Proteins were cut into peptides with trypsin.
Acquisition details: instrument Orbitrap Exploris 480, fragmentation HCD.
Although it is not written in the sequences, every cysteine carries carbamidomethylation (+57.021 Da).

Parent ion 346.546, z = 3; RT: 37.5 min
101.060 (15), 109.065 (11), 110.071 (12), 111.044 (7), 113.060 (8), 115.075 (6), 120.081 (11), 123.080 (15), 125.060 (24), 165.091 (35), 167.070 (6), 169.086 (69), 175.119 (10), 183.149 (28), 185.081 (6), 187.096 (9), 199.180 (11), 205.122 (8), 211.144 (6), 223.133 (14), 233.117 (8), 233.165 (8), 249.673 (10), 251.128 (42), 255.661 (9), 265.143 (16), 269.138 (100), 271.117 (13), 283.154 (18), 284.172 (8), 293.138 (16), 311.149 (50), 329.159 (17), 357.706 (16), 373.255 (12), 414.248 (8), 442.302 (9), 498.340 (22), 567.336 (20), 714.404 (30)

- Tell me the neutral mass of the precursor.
  1036.616 Da; that is (m/z − 1.00728) times 3.

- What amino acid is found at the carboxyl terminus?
  R (arginine).

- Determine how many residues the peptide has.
  It has 9 residues.

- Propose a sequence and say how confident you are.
  PIIFGHVVR, probability 0.99

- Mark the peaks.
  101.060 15 n/a
109.065 11 n/a
110.071 12 immonium H
111.044 7 n/a
113.060 8 n/a
115.075 6 n/a
120.081 11 immonium F
123.080 15 n/a
125.060 24 n/a
165.091 35 n/a
167.070 6 n/a
169.086 69 n/a
175.119 10 y1
183.149 28 a2
185.081 6 n/a
187.096 9 n/a
199.180 11 n/a
205.122 8 n/a
211.144 6 b2
223.133 14 n/a
233.117 8 n/a
233.165 8 n/a
249.673 10 n/a
251.128 42 n/a
255.661 9 y4 2+
265.143 16 n/a
269.138 100 n/a
271.117 13 n/a
283.154 18 n/a
284.172 8 y5 2+
293.138 16 n/a
311.149 50 n/a
329.159 17 n/a
357.706 16 y6 2+
373.255 12 y3
414.248 8 y7 2+
442.302 9 n/a
498.340 22 n/a
567.336 20 y5
714.404 30 y6

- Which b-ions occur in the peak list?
  b2.

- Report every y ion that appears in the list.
  y1, y3, y4, y5, y6 and y7.

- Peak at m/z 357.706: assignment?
  The peak at m/z 357.706 belongs to y6 2+, i.e. the last 6 residues (FGHVVR), charge 2+.